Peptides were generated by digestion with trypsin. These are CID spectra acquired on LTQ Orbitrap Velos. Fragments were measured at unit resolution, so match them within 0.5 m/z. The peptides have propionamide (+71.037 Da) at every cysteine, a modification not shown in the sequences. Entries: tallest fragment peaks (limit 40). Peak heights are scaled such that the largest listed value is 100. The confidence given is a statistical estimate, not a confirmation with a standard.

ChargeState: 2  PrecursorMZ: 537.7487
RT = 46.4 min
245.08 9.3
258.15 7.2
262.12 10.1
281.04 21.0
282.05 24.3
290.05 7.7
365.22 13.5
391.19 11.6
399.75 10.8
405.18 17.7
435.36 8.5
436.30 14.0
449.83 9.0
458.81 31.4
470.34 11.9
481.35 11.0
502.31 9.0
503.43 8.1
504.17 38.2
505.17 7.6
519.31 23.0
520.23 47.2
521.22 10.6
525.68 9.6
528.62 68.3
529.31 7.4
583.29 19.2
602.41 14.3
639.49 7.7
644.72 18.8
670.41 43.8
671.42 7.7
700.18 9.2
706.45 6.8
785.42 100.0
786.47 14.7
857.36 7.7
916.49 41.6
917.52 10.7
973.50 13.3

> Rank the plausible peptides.
TGMDSFAFAK, high, 99%

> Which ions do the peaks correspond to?
262.12 (a3), 290.05 (b3), 365.22 (y3), 405.18 (b4), 436.30 (y4), 458.81 (y8 2+), 528.62 (precursor-H2O 2+), 583.29 (y5), 670.41 (y6), 671.42 (y6 isotope), 785.42 (y7), 786.47 (y7 isotope), 857.36 (b8), 916.49 (y8), 917.52 (y8 isotope), 973.50 (y9)

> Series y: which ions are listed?
y3, y4, y5, y6, y7, y8 and y9.

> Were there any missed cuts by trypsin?
Missed cleavages: none.

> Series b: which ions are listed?
b3, b4 and b8.

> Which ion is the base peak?
m/z 785.42 is assigned as y7, that is, the last 7 residues (DSFAFAK), charge 1+.